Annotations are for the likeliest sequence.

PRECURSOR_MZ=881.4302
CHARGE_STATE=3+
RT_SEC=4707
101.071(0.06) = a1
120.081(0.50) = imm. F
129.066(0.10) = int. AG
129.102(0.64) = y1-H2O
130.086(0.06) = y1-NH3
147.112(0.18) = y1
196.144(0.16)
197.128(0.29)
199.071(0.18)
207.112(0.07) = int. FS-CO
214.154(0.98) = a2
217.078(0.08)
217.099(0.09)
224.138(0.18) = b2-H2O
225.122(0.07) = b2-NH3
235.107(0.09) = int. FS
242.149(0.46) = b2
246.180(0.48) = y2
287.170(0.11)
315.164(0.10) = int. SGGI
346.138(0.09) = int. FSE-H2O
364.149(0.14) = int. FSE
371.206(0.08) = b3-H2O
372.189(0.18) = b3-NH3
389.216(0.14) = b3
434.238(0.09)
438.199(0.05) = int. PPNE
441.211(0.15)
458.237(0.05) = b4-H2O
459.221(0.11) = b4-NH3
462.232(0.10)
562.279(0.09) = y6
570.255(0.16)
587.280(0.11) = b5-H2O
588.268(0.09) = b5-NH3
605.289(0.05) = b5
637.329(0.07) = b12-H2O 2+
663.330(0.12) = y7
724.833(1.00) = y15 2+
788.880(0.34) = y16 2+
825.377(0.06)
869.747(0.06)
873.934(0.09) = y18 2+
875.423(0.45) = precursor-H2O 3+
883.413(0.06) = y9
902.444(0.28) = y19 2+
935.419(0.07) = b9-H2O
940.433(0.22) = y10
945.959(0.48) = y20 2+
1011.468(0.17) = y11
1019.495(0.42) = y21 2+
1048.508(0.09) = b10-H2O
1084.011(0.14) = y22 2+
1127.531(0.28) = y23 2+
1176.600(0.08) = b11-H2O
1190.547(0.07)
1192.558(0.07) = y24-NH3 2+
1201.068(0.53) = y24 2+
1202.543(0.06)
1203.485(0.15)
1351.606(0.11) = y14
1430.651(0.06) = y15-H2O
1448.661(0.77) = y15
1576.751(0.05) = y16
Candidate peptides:
- QIFSEFSGGIKPPNEAGGYTGSGDVK (99%)
Modifications: none
Elemental formula: C117H176N30O40
Calculated mass: 2641.2660 Da
Error: +1.0 ppm
Cleavages seen: 17 of 25
Order taken from the database: Q1-I2, G9-I10, P13-E15, G18-Y19, G21-D24

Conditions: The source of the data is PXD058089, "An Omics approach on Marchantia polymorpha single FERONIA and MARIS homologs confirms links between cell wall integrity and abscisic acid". Sample species: Marchantia polymorpha. Experimental condition: run type: fraction series; material: thallus with rhizoids; pooled conditions: Tak-1, Tak-2, Mpfer-1, Mpmri-1; extract: strong cation exchange fractionation; fraction: SCX fraction 8. Protein cleavage by trypsin. Peptides were fragmented with HCD and the spectra were recorded on Q Exactive Plus.